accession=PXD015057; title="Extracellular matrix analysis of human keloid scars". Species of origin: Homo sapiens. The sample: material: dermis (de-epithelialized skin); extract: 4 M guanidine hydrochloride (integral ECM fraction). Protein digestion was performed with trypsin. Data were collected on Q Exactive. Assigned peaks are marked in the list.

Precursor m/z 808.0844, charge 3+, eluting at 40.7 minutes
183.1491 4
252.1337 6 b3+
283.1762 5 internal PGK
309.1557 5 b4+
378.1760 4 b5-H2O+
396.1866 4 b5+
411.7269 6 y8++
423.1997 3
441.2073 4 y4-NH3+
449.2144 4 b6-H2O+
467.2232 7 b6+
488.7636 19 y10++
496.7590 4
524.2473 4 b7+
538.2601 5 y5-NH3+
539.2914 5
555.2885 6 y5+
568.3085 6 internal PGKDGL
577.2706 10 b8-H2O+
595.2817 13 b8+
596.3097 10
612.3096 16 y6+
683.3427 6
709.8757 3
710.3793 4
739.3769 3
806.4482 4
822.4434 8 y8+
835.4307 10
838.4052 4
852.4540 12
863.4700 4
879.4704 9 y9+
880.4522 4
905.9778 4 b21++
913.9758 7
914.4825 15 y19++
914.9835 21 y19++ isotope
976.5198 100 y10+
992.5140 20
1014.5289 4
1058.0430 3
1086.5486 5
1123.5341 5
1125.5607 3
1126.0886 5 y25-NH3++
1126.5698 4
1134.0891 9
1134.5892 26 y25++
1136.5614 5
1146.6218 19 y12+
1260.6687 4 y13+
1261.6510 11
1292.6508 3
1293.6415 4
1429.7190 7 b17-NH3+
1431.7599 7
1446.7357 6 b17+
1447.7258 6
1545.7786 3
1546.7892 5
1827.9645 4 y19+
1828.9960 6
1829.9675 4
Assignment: GPPGSAGAPGKDGLNGLPGPIGPP(ox)GP(ox)R
Chance of being right: 55%
Could also be: GPPGSAGAPGKDGLNGLPGPIGP(ox)P(ox)GPR [15%]
The site of the modification is ambiguous.